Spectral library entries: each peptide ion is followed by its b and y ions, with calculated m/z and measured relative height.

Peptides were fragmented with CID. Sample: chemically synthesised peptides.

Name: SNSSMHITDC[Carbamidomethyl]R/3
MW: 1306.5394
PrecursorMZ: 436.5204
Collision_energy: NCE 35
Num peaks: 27
168.078 1 y(2)^2+
175.119 1 y(1)
202.082 16 b(2)
225.592 1 y(3)^2+
276.116 1 y(4)^2+
289.114 2 b(3)
322.626 2 b(6)^2+
332.658 3 y(5)^2+
335.150 16 y(2)
376.146 1 b(4)
379.169 2 b(7)^2+
401.187 9 y(6)^2+
429.692 4 b(8)^2+
450.177 3 y(3)
466.707 26 y(7)^2+
487.206 6 b(9)^2+
510.223 20 y(8)^2+
551.224 7 y(4)
553.740 100 y(9)^2+
567.221 1 b(10)^2+
610.761 6 y(10)^2+
644.246 1 b(6)
664.308 2 y(5)
757.330 1 b(7)
801.367 1 y(6)
858.377 1 b(8)
932.408 1 y(7)

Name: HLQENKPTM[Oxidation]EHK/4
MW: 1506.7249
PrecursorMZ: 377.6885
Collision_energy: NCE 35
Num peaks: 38
126.079 1 b(2)^2+
138.410 1 y(3)^3+
142.589 14 y(2)^2+
147.113 8 y(1)
187.421 2 y(4)^3+
190.108 5 b(3)^2+
207.111 3 y(3)^2+
221.104 4 y(5)^3+
251.150 36 b(2)
254.629 6 b(4)^2+
280.628 14 y(4)^2+
283.152 8 b(7)^3+
284.172 10 y(2)
311.651 4 b(5)^2+
331.152 7 y(5)^2+
334.168 100 y(8)^3+
365.847 9 b(9)^3+
377.182 1 y(9)^3+
379.209 1 b(3)
379.679 1 y(6)^2+
408.861 2 b(10)^3+
413.214 13 y(3)
419.868 1 y(10)^3+
424.225 6 b(7)^2+
443.726 27 y(7)^2+
454.547 49 b(11)^3+
457.563 15 y(11)^3+
474.749 22 b(8)^2+
500.748 36 y(8)^2+
508.251 42 b(4)
548.266 3 b(9)^2+
560.250 8 y(4)
565.269 16 y(9)^2+
612.788 17 b(10)^2+
622.294 17 b(5)
661.297 2 y(5)
750.389 1 b(6)
758.350 7 y(6)

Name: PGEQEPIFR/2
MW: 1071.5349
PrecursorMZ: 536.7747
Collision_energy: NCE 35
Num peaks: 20
155.081 5 b(2)
175.119 10 y(1)
266.666 2 y(4)^2+
284.124 29 b(3)
322.187 20 y(2)
331.187 3 y(5)^2+
395.216 12 y(6)^2+
412.183 24 b(4)
435.271 15 y(3)
459.738 2 y(7)^2+
488.248 2 y(8)^2+
532.324 100 y(4)
541.225 2 b(5)
638.278 3 b(6)
661.367 51 y(5)
751.362 8 b(7)
789.425 53 y(6)
898.430 9 b(8)
918.468 25 y(7)
975.489 54 y(8)

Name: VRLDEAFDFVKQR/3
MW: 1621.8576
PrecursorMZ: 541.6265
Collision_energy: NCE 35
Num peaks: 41
152.092 1 y(2)^2+
175.119 7 y(1)
185.134 1 b(3)^2+
216.140 3 y(3)^2+
242.648 1 b(4)^2+
256.177 3 b(2)
265.674 8 y(4)^2+
303.178 27 y(2)
307.169 1 b(5)^2+
339.208 55 y(5)^2+
342.687 2 b(6)^2+
369.261 1 b(3)
396.722 18 y(6)^2+
416.222 3 b(7)^2+
431.272 100 y(3)
470.256 16 y(7)^2+
473.735 13 b(8)^2+
484.288 23 b(4)
530.341 64 y(4)
547.269 1 b(9)^2+
570.296 10 y(9)^2+
596.803 1 b(10)^2+
613.330 30 b(5)
627.809 2 y(10)^2+
660.851 3 b(11)^2+
677.409 41 y(5)
684.351 89 y(11)^2+
684.367 89 b(6)
724.880 9 b(12)^2+
762.402 2 y(12)^2+
792.436 41 y(6)
831.436 20 b(7)
939.505 6 y(7)
946.463 68 b(8)
1010.542 1 y(8)
1093.531 19 b(9)
1139.584 1 y(9)
1192.600 9 b(10)
1254.611 1 y(10)
1320.695 1 b(11)
1367.695 1 y(11)

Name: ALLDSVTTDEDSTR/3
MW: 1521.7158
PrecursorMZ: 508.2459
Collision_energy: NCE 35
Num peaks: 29
175.119 4 y(1)
182.103 1 y(3)^2+
185.128 23 b(2)
276.167 2 y(2)
298.213 9 b(3)
304.138 2 y(5)^2+
361.651 5 y(6)^2+
363.199 7 y(3)
412.175 9 y(7)^2+
413.239 8 b(4)
462.699 26 y(8)^2+
478.226 28 y(4)
500.271 33 b(5)
512.233 1 y(9)^2+
555.749 4 y(10)^2+
599.340 39 b(6)
607.268 15 y(5)
613.263 15 y(11)^2+
669.805 100 y(12)^2+
700.388 10 b(7)
722.295 8 y(6)
726.347 3 y(13)^2+
801.435 4 b(8)
823.343 5 y(7)
916.462 6 b(9)
924.391 3 y(8)
1023.459 1 y(9)
1045.505 1 b(10)
1160.532 1 b(11)

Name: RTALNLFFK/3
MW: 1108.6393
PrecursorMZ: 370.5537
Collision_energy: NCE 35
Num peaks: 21
147.113 11 y(1)
165.100 1 b(3)^2+
221.642 20 b(4)^2+
258.156 6 b(2)
277.670 16 y(4)^2+
278.664 30 b(5)^2+
294.181 54 y(2)
329.193 44 b(3)
335.206 100 b(6)^2+
391.234 8 y(6)^2+
408.740 8 b(7)^2+
426.753 5 y(7)^2+
441.250 86 y(3)
442.277 64 b(4)
477.276 6 y(8)^2+
482.274 6 b(8)^2+
554.334 37 y(4)
556.320 49 b(5)
668.377 18 y(5)
669.404 11 b(6)
781.461 1 y(6)

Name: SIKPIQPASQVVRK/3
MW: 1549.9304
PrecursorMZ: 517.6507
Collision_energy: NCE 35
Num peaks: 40
147.113 1 y(1)
165.113 1 b(3)^2+
201.123 5 b(2)
251.179 1 y(4)^2+
270.181 1 b(5)^2+
303.214 2 y(2)
315.208 2 y(5)^2+
329.218 2 b(3)
334.211 8 b(6)^2+
358.724 7 y(6)^2+
382.737 8 b(7)^2+
394.243 1 y(7)^2+
402.282 10 y(3)
418.255 5 b(8)^2+
426.271 1 b(4)
442.769 38 y(8)^2+
461.771 2 b(9)^2+
501.351 12 y(4)
506.799 6 y(9)^2+
525.801 1 b(10)^2+
539.355 6 b(5)
563.341 3 y(10)^2+
575.335 2 b(11)^2+
611.867 100 y(11)^2+
629.409 9 y(5)
667.414 29 b(6)
675.914 67 y(12)^2+
702.920 4 b(13)^2+
716.441 27 y(6)
732.456 1 y(13)^2+
764.466 1 b(7)
787.478 3 y(7)
835.504 2 b(8)
884.531 25 y(8)
922.536 1 b(9)
1012.590 1 y(9)
1050.594 1 b(10)
1125.674 1 y(10)
1149.663 1 b(11)
1248.731 1 b(12)

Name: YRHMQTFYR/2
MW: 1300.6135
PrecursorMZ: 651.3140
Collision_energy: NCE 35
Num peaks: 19
320.172 23 b(2)
338.182 15 y(2)
409.192 5 b(6)^2+
423.202 10 y(6)^2+
457.231 7 b(3)
482.727 19 b(7)^2+
485.251 9 y(3)
491.732 47 y(7)^2+
564.258 23 b(8)^2+
586.298 33 y(4)
588.271 17 b(4)
714.357 20 y(5)
716.330 16 b(5)
817.377 6 b(6)
845.397 31 y(6)
964.446 16 b(7)
982.456 100 y(7)
1127.509 44 b(8)
1138.557 7 y(8)

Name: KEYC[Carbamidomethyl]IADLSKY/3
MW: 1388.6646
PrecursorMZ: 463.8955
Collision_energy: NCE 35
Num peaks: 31
182.081 16 y(1)
199.108 1 y(3)^2+
211.108 1 b(3)^2+
255.650 5 y(4)^2+
258.145 1 b(2)
291.123 5 b(4)^2+
310.176 5 y(2)
313.163 16 y(5)^2+
347.665 32 b(5)^2+
348.682 25 y(6)^2+
383.184 85 b(6)^2+
397.208 43 y(3)
405.224 3 y(7)^2+
421.208 3 b(3)
440.697 20 b(7)^2+
485.239 2 y(8)^2+
497.239 27 b(8)^2+
510.292 27 y(4)
540.755 6 b(9)^2+
581.239 31 b(4)
604.803 87 b(10)^2+
625.319 100 y(5)
631.292 1 y(10)^2+
694.323 44 b(5)
696.356 38 y(6)
765.360 11 b(6)
809.440 1 y(7)
880.387 9 b(7)
969.471 1 y(8)
993.471 1 b(8)
1080.503 4 b(9)

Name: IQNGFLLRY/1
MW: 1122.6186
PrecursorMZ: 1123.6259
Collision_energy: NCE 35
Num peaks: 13
338.182 2 y(2)
356.193 1 b(3)
413.214 8 b(4)
451.266 4 y(3)
560.283 5 b(5)
564.350 4 y(4)
673.367 5 b(6)
711.419 5 y(5)
768.440 24 y(6)
786.451 5 b(7)
882.483 16 y(7)
942.552 100 b(8)
1010.542 6 y(8)

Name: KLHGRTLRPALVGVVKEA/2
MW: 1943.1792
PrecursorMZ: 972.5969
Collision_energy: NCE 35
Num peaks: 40
347.193 3 y(3)
379.245 2 b(3)
436.267 3 b(4)
443.274 2 y(9)^2+
446.261 4 y(4)
530.330 2 b(9)^2+
545.329 2 y(5)
592.368 7 b(5)
602.351 3 y(6)
622.391 4 b(11)^2+
626.393 2 y(12)^2+
693.415 5 b(6)
700.436 12 b(13)^2+
701.419 11 y(7)
749.970 16 b(14)^2+
783.478 6 y(15)^2+
799.504 9 b(15)^2+
806.500 6 b(7)
814.503 9 y(8)
852.007 12 y(16)^2+
863.552 61 b(16)^2+
885.540 4 y(9)
908.549 21 y(17)^2+
928.073 100 b(17)^2+
962.601 22 b(8)
982.593 5 y(10)
1059.653 2 b(9)
1130.691 2 b(10)
1138.694 6 y(11)
1243.775 2 b(11)
1251.778 10 y(12)
1342.843 3 b(12)
1352.826 13 y(13)
1399.865 1 b(13)
1498.933 1 b(14)
1508.927 1 y(14)
1565.949 2 y(15)
1598.001 2 b(15)
1703.007 1 y(16)
1816.092 1 y(17)